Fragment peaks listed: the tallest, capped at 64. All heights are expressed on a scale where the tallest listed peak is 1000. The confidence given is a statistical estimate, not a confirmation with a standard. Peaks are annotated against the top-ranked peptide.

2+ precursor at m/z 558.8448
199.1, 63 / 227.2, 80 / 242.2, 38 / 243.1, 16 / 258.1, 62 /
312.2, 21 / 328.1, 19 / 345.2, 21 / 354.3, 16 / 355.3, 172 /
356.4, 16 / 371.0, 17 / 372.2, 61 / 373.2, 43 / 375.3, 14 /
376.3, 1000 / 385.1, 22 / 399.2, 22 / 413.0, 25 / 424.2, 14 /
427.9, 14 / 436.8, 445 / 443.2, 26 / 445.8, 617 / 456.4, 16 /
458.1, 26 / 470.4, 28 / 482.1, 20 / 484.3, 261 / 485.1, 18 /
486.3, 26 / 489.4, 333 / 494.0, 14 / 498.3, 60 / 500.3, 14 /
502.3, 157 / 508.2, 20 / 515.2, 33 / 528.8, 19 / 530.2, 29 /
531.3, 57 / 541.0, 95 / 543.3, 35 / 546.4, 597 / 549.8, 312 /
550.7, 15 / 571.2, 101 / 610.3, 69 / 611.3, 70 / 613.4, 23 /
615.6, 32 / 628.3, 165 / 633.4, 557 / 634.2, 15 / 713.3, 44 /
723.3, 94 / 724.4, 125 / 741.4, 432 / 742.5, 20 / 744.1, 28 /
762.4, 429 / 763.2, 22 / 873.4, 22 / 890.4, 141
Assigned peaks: 376.3 (y1), 445.8 (y6^2), 546.4 (y3), 633.4 (y4), 741.4 (b7), 762.4 (y5), 489.4 (y2), 549.8 (prec-18^2), 484.3 (b4), 355.3 (b3), 628.3 (b6), 502.3 (y7^2), 890.4 (y6), 724.4 (b7-17), 571.2 (b5), 723.3 (b7-18), 227.2 (b2), 611.3 (b6-17), 610.3 (b6-18), 199.1 (a2), 543.3 (a5), 873.4 (y6-17), 742.5 (b7 isotope), 485.1 (b4 isotope), 356.4 (b3 isotope)
Sequence: ILQESGLK[+229.1629] - 0.98
Molecular formula: C47[13C]4H90N11[15N]O15
Precursor error: -0.2 ppm
Matched intensity: 79%
Bond coverage: 7 of 7
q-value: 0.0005
Precursor neutral mass: 1115.675 Da
Residues whose order the peaks leave open: none

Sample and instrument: Organisms in this study: Homo sapiens and Mus musculus. The study asks how the CTLH (GID) ubiquitin ligase complex, directed by YPEL5, eliminates RNA-regulatory proteins during late erythropoiesis. These runs are the 12 basic reversed-phase fractions of one TMT-multiplexed proteomics experiment on sorted blood reticulocytes, apparently comparing mice deficient in UBE2H or MAEA (CTLH pathway components) with controls. Recorded for this sample: material: sorted blood reticulocytes; method: TMT multiplexed, SPS-MS3 with FAIMS; fraction: BPRP fraction 03. Cleaved with trypsin. Precursor fragmentation: CID. Fragment m/z values are accurate only to about 0.5.